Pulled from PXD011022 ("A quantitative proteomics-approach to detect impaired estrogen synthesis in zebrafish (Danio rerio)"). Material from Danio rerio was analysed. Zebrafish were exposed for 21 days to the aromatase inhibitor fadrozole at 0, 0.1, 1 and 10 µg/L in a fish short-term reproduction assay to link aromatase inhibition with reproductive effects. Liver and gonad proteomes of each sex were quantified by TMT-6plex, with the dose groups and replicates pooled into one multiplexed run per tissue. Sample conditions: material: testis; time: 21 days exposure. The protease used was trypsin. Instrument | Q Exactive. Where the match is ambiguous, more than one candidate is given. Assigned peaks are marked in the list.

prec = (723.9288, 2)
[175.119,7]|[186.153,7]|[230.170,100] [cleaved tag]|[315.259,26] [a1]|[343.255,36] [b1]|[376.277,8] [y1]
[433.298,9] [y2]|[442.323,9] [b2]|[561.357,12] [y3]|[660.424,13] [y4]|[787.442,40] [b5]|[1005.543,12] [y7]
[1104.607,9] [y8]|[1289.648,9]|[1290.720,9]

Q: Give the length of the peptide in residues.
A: 9 residues long.

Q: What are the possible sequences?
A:
1) [+229.1629]-LVTEDVQGK[+229.1629] - 99%

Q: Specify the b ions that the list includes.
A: b1, b2 and b5.

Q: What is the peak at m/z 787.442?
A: The ion b5 accounts for m/z 787.442: the first 5 residues (LVTED), charge 1+.